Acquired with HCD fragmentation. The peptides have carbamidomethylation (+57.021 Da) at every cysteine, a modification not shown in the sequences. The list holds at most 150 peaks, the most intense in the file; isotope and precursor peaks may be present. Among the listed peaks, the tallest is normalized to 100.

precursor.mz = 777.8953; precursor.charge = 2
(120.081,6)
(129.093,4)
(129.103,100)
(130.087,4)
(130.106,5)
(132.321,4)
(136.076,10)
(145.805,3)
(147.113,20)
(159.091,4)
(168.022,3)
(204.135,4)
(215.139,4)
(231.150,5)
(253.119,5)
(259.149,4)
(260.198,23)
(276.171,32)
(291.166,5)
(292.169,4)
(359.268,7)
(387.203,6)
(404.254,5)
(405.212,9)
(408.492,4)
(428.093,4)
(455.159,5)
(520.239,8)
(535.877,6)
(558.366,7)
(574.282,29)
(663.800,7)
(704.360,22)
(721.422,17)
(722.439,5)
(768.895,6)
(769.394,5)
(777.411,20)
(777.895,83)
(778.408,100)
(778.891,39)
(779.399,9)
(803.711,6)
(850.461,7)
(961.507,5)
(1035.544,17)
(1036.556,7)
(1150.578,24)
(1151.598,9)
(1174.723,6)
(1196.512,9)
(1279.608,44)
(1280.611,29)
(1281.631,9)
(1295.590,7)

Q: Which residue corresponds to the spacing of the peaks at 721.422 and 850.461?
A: The difference is 129.039, which corresponds to glutamate (E), residue mass 129.043.

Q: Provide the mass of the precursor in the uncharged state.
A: Computed: 1553.776 Da. Method: (m/z − 1.00728) × 2.

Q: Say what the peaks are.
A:
147.113 y1
260.198 y2
359.268 y3
558.366 y5
721.422 y6
850.461 y7
1035.544 y9
1150.578 y10
1279.608 y11
704.360 y12++
276.171 b2
405.212 b3
520.239 b4
1196.512 b10
1295.590 b11
129.103 y1-H2O
130.087 y1-NH3
961.507 y8-NH3
387.203 b3-H2O
768.895 precursor-H2O++
777.895 precursor++
120.081 F immonium
136.076 Y immonium
130.106 y1-H2O M+1
769.394 precursor-H2O++ M+1
1036.556 y9 M+1
1280.611 y11 M+1

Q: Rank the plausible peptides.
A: FKEDGQEYAQVIK
Est. probability: 99%

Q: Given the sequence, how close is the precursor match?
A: The calculated m/z is 777.8936, so the error is +2.2 ppm.